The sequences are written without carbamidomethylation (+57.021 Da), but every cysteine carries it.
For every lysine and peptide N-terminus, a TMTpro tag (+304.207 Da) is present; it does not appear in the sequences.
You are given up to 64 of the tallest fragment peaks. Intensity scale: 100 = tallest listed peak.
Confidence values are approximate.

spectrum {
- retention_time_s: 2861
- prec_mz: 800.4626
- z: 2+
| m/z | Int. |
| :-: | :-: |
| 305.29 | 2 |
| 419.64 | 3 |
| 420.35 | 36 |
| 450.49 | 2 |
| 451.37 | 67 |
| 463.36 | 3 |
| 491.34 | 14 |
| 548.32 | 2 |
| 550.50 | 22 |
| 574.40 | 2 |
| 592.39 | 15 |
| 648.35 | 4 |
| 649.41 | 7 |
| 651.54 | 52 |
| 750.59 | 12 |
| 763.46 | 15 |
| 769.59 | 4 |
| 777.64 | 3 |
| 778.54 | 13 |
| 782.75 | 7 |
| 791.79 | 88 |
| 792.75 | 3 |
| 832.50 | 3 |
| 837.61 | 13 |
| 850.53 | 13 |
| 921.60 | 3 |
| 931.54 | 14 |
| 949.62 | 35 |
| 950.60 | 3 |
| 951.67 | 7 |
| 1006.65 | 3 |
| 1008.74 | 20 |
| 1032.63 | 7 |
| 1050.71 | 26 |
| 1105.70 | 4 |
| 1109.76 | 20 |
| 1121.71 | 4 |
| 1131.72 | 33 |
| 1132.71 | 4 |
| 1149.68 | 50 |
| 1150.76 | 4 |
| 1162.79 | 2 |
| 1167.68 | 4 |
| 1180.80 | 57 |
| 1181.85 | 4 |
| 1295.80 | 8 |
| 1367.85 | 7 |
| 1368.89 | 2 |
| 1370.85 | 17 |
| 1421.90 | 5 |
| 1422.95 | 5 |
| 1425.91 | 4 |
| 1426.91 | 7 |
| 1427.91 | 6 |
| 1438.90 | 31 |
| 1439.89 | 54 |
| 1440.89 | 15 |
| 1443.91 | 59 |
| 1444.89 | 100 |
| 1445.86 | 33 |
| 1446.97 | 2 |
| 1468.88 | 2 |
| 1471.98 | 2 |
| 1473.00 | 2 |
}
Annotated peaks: {"451.37": "y1 +K", "550.50": "y2 +V", "651.54": "y3 +T", "750.59": "y4 +V", "837.61": "y5 +S", "951.67": "y6 +N", "1008.74": "y7 +G", "1109.76": "y8 +T", "1180.80": "y9 +A", "420.35": "b1 +D", "491.34": "b2 +A", "592.39": "b3 +T", "649.41": "b4 +G", "763.46": "b5 +N", "850.53": "b6 +S", "949.62": "b7 +V", "1050.71": "b8 +T", "1149.68": "b9 +V", "1162.79": "y9-18", "574.40": "b3-18", "832.50": "b6-18", "931.54": "b7-18", "1032.63": "b8-18", "1131.72": "b9-18", "463.36": "a2", "921.60": "a7", "1121.71": "a9", "791.79": "prec-18^2", "950.60": "b7+i", "1150.76": "b9+i", "1181.85": "y9+i"}
Putative peptide: DATGNSVTVK
Probability correct: 99%
PTMs: only the fixed ones
Molecular formula: C56[13C]14H120N14[15N]4O23
Error: -1.1 ppm
Share of listed intensity explained: 61%
Bond coverage: 9 of 9
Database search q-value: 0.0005
Protein: DNA topoisomerase 1 (topA, A0A5P2AUA5)
Species: Streptomyces venezuelae
Observed mass: 1598.911 Da
Order not shown by the fragments: none

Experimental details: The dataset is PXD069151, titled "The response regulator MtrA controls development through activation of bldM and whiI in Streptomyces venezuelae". Sample organism: Streptomyces venezuelae. Sample details: strain: NRRL B-65442; material: mycelium from agar colonies; time: 5 days; mixed channels: wild type and mtrA deletion, each on MYM agar and R2YE agar; genome: NZ_CP018074.1. The peptides come from proteins digested with trypsin. Measured on Orbitrap Eclipse (CID). Fragment m/z values are accurate only to about 0.5.